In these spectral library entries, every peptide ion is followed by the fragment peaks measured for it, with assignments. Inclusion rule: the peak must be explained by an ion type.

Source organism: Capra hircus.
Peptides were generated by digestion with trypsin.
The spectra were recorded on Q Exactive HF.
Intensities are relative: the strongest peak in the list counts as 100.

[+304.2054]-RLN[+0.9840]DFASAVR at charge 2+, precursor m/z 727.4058
1180.623: 20.0 = b8
1152.629: 32.1 = a8
993.500: 31.7 = y9
804.447: 61.2 = b4
787.423: 32.8 = b4-NH3
765.387: 33.9 = y7
718.892: 48.6 = p-NH3^2+
689.424: 34.3 = b3
650.364: 76.7 = y6
581.812: 22.5 = b8-H2O^2+
555.299: 35.1 = b7^2+
546.294: 33.9 = b7-H2O^2+
511.782: 34.4 = b6^2+
476.262: 17.7 = b5^2+
305.210: 18.1 = whole tag
257.161: 19.4 = y2-NH3
175.119: 100.0 = y1
158.093: 25.7 = y1-NH3
P(correct): 0.99

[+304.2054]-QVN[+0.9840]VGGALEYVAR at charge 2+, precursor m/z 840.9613
1248.667: 15.3 = y12
1173.632: 5.9 = b9
1149.589: 51.2 = y11
1132.557: 8.2 = y11-NH3
1034.563: 100.0 = y10
935.492: 21.2 = y9
931.517: 9.2 = b7
878.476: 4.8 = y8
746.429: 7.4 = b4
647.366: 18.6 = b3
532.334: 13.1 = b2
508.290: 24.1 = y4
504.337: 5.5 = a2
433.266: 68.9 = b1
405.271: 10.8 = a1
305.210: 9.7 = whole tag
229.131: 7.0 = y2-NH3
175.119: 25.4 = y1
158.092: 6.4 = y1-NH3
136.076: 10.9 = imm Y
P(correct): 0.99

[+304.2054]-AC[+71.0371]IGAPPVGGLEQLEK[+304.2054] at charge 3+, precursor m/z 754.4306
1198.651: 9.4 = b10
950.537: 8.6 = y5
791.434: 100.0 = b5
763.442: 21.2 = a5
720.398: 49.9 = b4
693.442: 16.5 = y3
580.357: 24.0 = y2
550.288: 21.8 = b2
522.299: 13.5 = a2
451.313: 36.9 = y1
376.245: 34.9 = b1
351.203: 9.2 = int(PPVG)
305.209: 13.8 = whole tag
102.055: 10.1 = imm E
P(correct): 0.90